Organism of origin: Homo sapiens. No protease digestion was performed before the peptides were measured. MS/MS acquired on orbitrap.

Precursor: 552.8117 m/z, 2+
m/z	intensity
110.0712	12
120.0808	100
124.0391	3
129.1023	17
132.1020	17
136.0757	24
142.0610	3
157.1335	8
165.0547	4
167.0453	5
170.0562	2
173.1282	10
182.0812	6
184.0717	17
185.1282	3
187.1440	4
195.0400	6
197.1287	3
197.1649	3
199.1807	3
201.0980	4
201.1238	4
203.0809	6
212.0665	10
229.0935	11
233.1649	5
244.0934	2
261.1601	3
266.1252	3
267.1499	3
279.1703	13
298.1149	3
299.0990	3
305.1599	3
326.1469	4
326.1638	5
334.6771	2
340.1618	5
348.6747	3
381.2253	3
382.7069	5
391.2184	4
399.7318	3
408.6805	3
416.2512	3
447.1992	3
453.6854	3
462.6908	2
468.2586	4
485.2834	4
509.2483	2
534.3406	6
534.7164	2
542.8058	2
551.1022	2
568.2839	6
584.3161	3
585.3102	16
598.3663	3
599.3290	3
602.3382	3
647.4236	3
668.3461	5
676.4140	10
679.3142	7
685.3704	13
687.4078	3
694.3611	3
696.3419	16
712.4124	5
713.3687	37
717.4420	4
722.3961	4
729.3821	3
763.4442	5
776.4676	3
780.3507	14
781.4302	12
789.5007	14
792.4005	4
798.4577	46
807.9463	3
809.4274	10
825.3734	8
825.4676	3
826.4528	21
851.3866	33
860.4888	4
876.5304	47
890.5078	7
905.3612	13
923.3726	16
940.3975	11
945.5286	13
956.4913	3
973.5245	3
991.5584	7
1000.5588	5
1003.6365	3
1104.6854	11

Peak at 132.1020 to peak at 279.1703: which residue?
The gap comes to 147.0683. The residue that fits is phenylalanine (F), residue mass 147.0684.

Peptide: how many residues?
Peptide length = 9 residues.

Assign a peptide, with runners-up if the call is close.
{"NNSIRQLFL": 0.99}

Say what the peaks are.
120.0808: imm F, 132.1020: y_1, 173.1282: SI-CO internal, 201.0980: a_2, 201.1238: SI internal, 212.0665: b_2-NH3, 229.0935: b_2, 261.1601: y_2-H2O, 279.1703: y_2, 298.1149: b_3-H2O, 299.0990: b_3-NH3, 348.6747: b_6-NH3^2, 485.2834: SIRQ internal, 568.2839: b_5-NH3, 585.3102: b_5, 676.4140: y_5, 685.3704: a_6, 696.3419: b_6-NH3, 713.3687: b_6, 789.5007: y_6, 798.4577: a_7, 809.4274: b_7-NH3, 826.4528: b_7, 876.5304: y_7, 945.5286: a_8, 956.4913: b_8-NH3, 973.5245: b_8